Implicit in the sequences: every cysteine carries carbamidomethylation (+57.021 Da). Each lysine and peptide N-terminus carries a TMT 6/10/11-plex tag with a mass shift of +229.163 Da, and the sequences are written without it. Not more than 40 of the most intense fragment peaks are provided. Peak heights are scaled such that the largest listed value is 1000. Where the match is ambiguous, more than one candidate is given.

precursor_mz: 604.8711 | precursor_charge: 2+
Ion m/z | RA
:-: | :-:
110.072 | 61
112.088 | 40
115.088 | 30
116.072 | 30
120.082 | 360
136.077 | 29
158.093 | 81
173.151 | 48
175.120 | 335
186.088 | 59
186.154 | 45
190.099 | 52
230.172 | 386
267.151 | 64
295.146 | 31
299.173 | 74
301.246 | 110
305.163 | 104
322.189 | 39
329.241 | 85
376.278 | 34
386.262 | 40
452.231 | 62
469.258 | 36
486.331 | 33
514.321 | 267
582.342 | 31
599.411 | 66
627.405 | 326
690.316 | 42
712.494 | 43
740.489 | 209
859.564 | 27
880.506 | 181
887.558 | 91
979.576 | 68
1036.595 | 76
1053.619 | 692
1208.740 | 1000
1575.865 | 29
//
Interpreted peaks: y1 +R = 175.120; y2 +F = 322.189; y3 +F = 469.258; y4 +I = 582.342; y7 +GQL = 880.506; b1 +V = 329.241; b2 +G = 386.262; b3 +Q = 514.321; b4 +L = 627.405; b5 +I = 740.489; b6 +F = 887.558; y1-NH3 = 158.093; y2-NH3 = 305.163; y3-NH3 = 452.231; a1 = 301.246; a3 = 486.331; a4 = 599.411; a5 = 712.494; a6 = 859.564; precursor = 1208.740; int GQ = 186.088; int FF-CO = 267.151; int FF = 295.146; int GQL = 299.173; imm. R-NH3 = 112.088; imm. F = 120.082; intact tag = 230.172
Leading candidate: VGQLIFFR
Est. probability: 0.99
Other possibilities: none
PTMs: only the fixed ones
Monoisotopic mass: 1207.7280 Da
Bonds covered: 7 of 7
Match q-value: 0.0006
Protein's organism: Cupriavidus necator
Precursor neutral mass: 1207.728 Da
Specificity: one end was not made by the enzyme
Residues the ladder does not order: none

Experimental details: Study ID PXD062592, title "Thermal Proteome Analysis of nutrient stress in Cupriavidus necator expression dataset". The sample material stems from Cupriavidus necator H16. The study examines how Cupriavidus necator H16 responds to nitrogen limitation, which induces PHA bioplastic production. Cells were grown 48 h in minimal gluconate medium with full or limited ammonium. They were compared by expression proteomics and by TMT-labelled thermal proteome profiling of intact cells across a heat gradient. Sample conditions: strain: H16; material: cells. Enzyme: trypsin. The instrument used was Q Exactive. Note that fragments of known charge are reported as if singly charged.